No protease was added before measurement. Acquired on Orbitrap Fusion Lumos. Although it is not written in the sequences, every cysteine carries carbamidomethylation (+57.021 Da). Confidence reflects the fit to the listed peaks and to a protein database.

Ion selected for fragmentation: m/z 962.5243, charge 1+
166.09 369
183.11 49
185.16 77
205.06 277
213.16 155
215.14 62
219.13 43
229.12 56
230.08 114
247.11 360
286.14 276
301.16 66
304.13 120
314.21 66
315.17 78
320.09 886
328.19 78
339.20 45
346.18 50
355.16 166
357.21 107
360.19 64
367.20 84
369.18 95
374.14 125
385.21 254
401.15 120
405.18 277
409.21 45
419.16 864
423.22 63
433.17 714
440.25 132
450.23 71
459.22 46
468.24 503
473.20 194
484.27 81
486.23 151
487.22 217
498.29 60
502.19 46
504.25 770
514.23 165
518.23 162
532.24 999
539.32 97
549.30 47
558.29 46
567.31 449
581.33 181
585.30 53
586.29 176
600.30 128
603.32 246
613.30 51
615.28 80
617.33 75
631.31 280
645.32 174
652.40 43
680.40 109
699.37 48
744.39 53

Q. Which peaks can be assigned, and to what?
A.
183.11 → b2-CH4SO
219.13 → y2
247.11 → b2
286.14 → int(GDL)
304.13 → b3
314.21 → y3-H2O
320.09 → int(M[+15.9949]GD)
328.19 → int(DLV)
355.16 → b4-CH4SO
385.21 → int(GDLV)
401.15 → b4-H2O
419.16 → b4
433.17 → int(M[+15.9949]GDL)
468.24 → b5-CH4SO
504.25 → a5
514.23 → b5-H2O
532.24 → b5
567.31 → b6-CH4SO
603.32 → a6
613.30 → b6-H2O
631.31 → b6
680.40 → b7-CH4SO
744.39 → b7

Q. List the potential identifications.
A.
#1 VM[+15.9949]GDLVLTV | 0.99

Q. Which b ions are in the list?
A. b2, b3, b4, b5, b6 and b7.